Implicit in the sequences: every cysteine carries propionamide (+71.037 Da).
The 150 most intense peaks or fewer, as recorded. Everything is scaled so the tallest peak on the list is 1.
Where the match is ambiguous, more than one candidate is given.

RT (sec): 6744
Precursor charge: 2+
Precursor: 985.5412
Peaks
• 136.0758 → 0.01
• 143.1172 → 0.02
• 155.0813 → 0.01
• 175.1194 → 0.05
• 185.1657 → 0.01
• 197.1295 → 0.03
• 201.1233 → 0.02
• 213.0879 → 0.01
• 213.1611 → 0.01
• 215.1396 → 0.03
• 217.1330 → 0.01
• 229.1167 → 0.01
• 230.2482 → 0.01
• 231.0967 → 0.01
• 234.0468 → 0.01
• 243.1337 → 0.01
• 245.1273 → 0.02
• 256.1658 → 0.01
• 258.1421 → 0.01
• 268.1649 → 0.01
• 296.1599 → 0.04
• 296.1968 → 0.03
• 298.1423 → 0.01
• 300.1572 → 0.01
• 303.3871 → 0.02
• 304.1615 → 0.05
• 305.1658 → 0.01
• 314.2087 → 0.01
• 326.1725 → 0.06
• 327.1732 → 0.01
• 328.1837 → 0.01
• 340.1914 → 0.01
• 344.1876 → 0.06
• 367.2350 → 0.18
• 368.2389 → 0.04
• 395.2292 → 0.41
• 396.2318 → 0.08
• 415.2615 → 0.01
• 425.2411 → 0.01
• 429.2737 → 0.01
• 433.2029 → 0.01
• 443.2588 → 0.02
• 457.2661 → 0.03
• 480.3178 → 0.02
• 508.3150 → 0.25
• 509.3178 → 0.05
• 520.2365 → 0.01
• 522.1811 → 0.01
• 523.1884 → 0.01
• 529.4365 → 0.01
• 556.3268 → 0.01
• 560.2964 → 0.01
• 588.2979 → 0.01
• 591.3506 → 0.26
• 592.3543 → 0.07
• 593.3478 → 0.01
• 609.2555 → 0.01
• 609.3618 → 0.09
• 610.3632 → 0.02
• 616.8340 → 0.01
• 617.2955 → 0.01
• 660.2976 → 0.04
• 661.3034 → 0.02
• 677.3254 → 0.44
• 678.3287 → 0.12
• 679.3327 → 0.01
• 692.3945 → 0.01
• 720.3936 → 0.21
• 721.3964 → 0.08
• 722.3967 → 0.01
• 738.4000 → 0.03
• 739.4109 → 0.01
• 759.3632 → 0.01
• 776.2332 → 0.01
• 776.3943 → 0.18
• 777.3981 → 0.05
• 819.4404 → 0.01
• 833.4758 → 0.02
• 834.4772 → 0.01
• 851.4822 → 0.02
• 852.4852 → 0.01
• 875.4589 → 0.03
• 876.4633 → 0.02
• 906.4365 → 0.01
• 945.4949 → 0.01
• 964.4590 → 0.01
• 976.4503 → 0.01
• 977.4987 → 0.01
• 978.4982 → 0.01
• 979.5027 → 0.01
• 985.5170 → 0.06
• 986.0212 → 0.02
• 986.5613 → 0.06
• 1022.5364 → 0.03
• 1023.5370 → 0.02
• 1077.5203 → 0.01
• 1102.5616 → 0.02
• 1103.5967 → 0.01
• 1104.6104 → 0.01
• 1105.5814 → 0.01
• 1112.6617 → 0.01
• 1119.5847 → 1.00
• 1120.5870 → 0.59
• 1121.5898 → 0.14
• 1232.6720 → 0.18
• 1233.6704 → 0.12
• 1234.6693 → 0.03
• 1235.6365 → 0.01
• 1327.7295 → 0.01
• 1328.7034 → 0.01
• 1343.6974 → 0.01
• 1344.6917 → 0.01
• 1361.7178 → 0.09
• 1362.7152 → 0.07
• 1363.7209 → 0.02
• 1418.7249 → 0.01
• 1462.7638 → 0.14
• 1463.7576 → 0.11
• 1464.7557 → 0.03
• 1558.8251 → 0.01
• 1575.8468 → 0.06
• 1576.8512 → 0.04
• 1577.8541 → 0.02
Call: (-17.03)-QLAVLTELPFVVPFEER [high]
PTMs: cyclisation to pyroglutamate on the N-terminus | Monoisotopic mass: 1969.0561 Da | Backbone bonds with an ion: 13 of 16 | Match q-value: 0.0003 | Source protein: Ubiquitin-protein ligase E3C (UBE3C, Q15386) | Species: Homo sapiens
Peak annotations: 175.1194 (y1); 185.1657 (int. VL-CO); 197.1295 (a2); 213.0879 (int. TE-H2O); 213.1611 (int. VL); 215.1396 (int. LT); 217.1330 (int. PF-CO); 231.0967 (int. TE); 243.1337 (int. EL); 245.1273 (int. PF); 268.1649 (a3); 296.1599 (b3); 296.1968 (int. VVP); 304.1615 (y2); 305.1658 (y2 13C); 314.2087 (int. VLT); 367.2350 (a4); 368.2389 (a4 13C); 395.2292 (b4); 396.2318 (b4 13C); 433.2029 (y3); 457.2661 (int. LTEL); 480.3178 (a5); 508.3150 (b5); 509.3178 (b5 13C); 560.2964 (y9²⁺); 591.3506 (b6-H2O); 592.3543 (b6-H2O 13C); 609.3618 (b6); 610.3632 (b6 13C); 616.8340 (y10²⁺); 660.2976 (y5-NH3); 661.3034 (y5-NH3 13C); 677.3254 (y5); 678.3287 (y5 13C); 679.3327 (y5 13C2); 720.3936 (b7-H2O); 721.3964 (b7-H2O 13C); 722.3967 (b7-H2O 13C2); 738.4000 (b7); 759.3632 (y6-NH3); 776.3943 (y6); 777.3981 (y6 13C); 833.4758 (b8-H2O); 834.4772 (b8-H2O 13C); 851.4822 (b8); 852.4852 (b8 13C); 875.4589 (y7); 876.4633 (y7 13C); 1022.5364 (y8); 1023.5370 (y8 13C); 1102.5616 (y9-NH3); 1119.5847 (y9); 1120.5870 (y9 13C); 1121.5898 (y9 13C2); 1232.6720 (y10); 1233.6704 (y10 13C); 1234.6693 (y10 13C2); 1343.6974 (y11-H2O); 1344.6917 (y11-H2O 13C); 1361.7178 (y11); 1362.7152 (y11 13C); 1363.7209 (y11 13C2); 1462.7638 (y12); 1463.7576 (y12 13C); 1464.7557 (y12 13C2); 1558.8251 (y13-NH3); 1575.8468 (y13); 1576.8512 (y13 13C); 1577.8541 (y13 13C2)

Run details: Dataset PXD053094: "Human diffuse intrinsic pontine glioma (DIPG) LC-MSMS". The sample was sourced from Homo sapiens. Recorded for this sample: material: anti-Flag immunoprecipitate from whole-cell lysate; extract: Flag affinity pull-down, SDS-PAGE gel bands. Proteolysis was carried out with trypsin. Fragmentation by HCD; spectra measured on Q Exactive HF.